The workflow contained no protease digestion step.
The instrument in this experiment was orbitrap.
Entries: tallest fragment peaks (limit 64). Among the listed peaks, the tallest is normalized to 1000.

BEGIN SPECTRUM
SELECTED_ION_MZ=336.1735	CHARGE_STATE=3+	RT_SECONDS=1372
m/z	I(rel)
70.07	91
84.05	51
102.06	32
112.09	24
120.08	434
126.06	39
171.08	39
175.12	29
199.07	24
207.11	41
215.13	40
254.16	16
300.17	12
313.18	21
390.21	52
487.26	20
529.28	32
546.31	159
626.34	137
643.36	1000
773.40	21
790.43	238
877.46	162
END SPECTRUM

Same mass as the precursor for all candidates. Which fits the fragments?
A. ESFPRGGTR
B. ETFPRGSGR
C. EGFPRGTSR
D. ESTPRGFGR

A; ESFPRGGTR. Matched b and y ions by option: 6 for A, 2 for B, 2 for C and 3 for D.

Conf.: secure, 99%
Fragment ions: y6 at 643.36 | imm F at 120.08 | y7 at 790.43 | y8 at 877.46 | y5 at 546.31 | y6-NH3 at 626.34 | imm P at 70.07 | y4 at 390.21 | imm E-H2O at 84.05 | y6³⁺ at 215.13 | y5-NH3 at 529.28 | a1 at 102.06 | y1 at 175.12 | imm R-NH3 at 112.09 | b2-H2O at 199.07 | y6-H2O²⁺ at 313.18 | y7-NH3 at 773.40 | internal-PR at 254.16